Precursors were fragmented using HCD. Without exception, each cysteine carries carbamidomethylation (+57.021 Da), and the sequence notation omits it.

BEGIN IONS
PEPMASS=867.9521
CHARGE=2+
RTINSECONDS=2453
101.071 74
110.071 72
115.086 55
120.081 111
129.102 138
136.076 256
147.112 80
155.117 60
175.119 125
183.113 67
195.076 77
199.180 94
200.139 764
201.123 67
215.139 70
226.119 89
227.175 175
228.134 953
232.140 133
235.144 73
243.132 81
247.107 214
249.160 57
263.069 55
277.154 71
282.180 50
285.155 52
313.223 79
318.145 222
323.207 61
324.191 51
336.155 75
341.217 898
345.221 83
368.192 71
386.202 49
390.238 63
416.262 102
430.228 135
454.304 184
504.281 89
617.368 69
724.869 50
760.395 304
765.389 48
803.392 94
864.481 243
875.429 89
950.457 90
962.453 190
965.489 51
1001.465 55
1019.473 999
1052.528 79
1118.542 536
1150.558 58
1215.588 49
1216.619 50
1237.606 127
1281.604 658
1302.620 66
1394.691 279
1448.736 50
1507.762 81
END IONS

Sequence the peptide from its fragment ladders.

Precursor m/z = 867.9521, charge = 2+, neutral mass = 1733.890 Da.

y ladder as read from the C-terminus, with water plus a proton (19.018) as the base:
y1 175.119: +156.101 = R
y2 232.140: +57.021 = G
y3 345.221: +113.081 = L/I
y4 416.262: +71.041 = A
y? 760.395: +344.133 = a gap, not read here
y? 875.429: +115.034 = D
y? 962.453: +87.024 = S
y? 1019.473: +57.020 = G
y? 1118.542: +99.069 = V
y? 1281.604: +163.062 = Y
y? 1394.691: +113.087 = L/I
y? 1507.762: +113.071 = L/I
Interval from the last y ion to the full peptide (MH+): 227.13 = a gap, perhaps A + R, or L/I + N, or Q + V

Start at 1.007 (a proton) and follow the b series from the N-terminus:
b2 228.134: +227.127 = a gap, perhaps A + R, or L/I + N, or Q + V
b3 341.217: +113.083 = L/I
b4 454.304: +113.087 = L/I
b5 617.368: +163.064 = Y

Reading, N- to C-terminus: (227.127 Da)LLYVGSD(344.133 Da)ALGR (unresolved stretches are given as masses). Each L may be isoleucine.

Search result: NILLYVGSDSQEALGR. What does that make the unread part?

Gap 227.127 -> NI (227.127)
Gap 344.133 -> SQE (344.133)
The peptide's calculated mass is 1733.895 Da.

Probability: 99%
Peak annotations: 1019.473 -> y10, 228.134 -> b2, 341.217 -> b3, 200.139 -> a2, 1281.604 -> y12, 1118.542 -> y11, 760.395 -> y7, 1394.691 -> y13, 136.076 -> immonium Y, 962.453 -> y9, 454.304 -> b4, 227.175 -> internal-IL, 232.140 -> y2, 175.119 -> y1, 416.262 -> y4, 199.180 -> internal-IL-CO, 875.429 -> y8, 345.221 -> y3, 1507.762 -> y14, 313.223 -> a3, 101.071 -> immonium Q, 277.154 -> internal-LY, 617.368 -> b5, 1302.620 -> b12-NH3, 390.238 -> internal-LLY, 323.207 -> b3-H2O, 249.160 -> internal-LY-CO, 1001.465 -> y10-H2O, 324.191 -> b3-NH3